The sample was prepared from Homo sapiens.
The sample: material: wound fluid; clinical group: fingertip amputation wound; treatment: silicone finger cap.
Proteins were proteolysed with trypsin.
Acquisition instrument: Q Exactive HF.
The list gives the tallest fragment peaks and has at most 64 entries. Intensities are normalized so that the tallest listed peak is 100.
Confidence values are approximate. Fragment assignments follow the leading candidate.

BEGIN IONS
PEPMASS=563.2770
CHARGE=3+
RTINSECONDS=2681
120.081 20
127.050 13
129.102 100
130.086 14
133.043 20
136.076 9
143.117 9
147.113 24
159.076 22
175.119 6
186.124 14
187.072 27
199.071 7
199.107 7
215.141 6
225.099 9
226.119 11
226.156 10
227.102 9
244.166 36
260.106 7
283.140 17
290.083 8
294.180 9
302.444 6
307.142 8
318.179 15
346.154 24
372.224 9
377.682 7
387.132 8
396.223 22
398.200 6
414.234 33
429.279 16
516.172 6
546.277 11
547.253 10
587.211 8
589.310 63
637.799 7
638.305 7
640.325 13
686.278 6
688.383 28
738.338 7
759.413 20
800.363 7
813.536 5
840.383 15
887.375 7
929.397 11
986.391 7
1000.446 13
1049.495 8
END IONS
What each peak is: 147.113 = y1, 244.166 = y2, 429.279 = y4, 215.141 = y4(2+), 589.310 = y5, 688.383 = y6, 759.413 = y7, 637.799 = y11(2+), 414.234 = b4, 640.325 = b6, 800.363 = b7, 929.397 = b8, 1000.446 = b9, 129.102 = y1-18, 130.086 = y1-17, 226.156 = y2-18, 283.140 = b3-18, 396.223 = b4-18, 199.107 = b4-17(2+), 186.124 = int(GK), 227.102 = int(PE), 260.106 = int(VC[Carbamidomethyl]), 290.083 = int(EC[Carbamidomethyl]), 346.154 = int(C[Carbamidomethyl]GK), 387.132 = int(PEC[Carbamidomethyl]), 516.172 = int(PEC[Carbamidomethyl]E), 587.211 = int(PEC[Carbamidomethyl]EA), 686.278 = int(PEC[Carbamidomethyl]EAV), 133.043 = immonium C(cam), 638.305 = y11(2+) 13C
Best candidate: GDKLPEC[Carbamidomethyl]EAVC[Carbamidomethyl]GKPK
P(correct): 0.99
Other possibilities: -
Mods: carbamidomethylation on C7 and carbamidomethylation on C11
Molecular formula: C70H118N20O24S2
Theoretical neutral mass: 1686.8069 Da
Explained intensity: 68%
Specificity: one end was not made by the enzyme